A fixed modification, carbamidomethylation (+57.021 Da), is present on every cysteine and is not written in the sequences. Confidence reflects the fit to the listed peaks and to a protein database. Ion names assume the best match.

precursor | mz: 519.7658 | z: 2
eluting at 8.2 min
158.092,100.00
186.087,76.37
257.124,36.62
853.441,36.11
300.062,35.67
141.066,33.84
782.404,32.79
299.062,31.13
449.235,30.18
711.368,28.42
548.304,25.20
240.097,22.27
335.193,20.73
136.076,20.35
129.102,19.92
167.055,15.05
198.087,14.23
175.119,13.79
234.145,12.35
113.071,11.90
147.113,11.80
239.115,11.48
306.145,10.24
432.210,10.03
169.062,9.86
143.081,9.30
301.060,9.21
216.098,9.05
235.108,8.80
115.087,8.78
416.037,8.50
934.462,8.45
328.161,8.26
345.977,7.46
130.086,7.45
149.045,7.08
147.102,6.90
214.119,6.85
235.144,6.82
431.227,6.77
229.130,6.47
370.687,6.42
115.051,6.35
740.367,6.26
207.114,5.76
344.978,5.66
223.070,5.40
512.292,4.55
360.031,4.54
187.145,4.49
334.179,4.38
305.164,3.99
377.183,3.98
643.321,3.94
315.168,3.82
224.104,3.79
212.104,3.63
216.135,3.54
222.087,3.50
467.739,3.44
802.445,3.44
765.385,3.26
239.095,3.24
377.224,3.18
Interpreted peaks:
147.113: y1
234.145: y2
335.193: y3
449.235: y4
548.304: y5
711.368: y6
782.404: y7
853.441: y8
186.087: b2
257.124: b3
328.161: b4
129.102: y1-H2O
130.086: y1-NH3
216.135: y2-H2O
431.227: y4-H2O
432.210: y4-NH3
765.385: y7-NH3
169.062: b2-NH3
239.115: b3-H2O
240.097: b3-NH3
158.092: a2
229.130: a3
115.087: int(AA-CO)
143.081: int(AA)
198.087: int(NT-H2O)
207.114: int(AY-CO)
214.119: int(VN)
216.098: int(NT)
235.108: int(AY)
306.145: int(AAY)
315.168: int(VNT)
334.179: int(AYV)
377.183: int(YVN)
136.076: immonium Y
Peptide call: NAAAYVNTSK [0.99]
Formula: C44H71N13O16 | Calculated mass: 1037.5142 Da | Explained intensity: 70% | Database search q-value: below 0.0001 | Protein's organism: Chlamydomonas reinhardtii | Measured neutral mass: 1037.517 Da

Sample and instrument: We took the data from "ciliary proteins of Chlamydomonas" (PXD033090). The sample originates from Chlamydomonas reinhardtii. Recorded for this sample: strain: 21gr (CC-1690, mt+); genotype: wild type; material: cilia. Protein digestion was performed with trypsin. MS instrument: Q Exactive HF | fragmentation: HCD.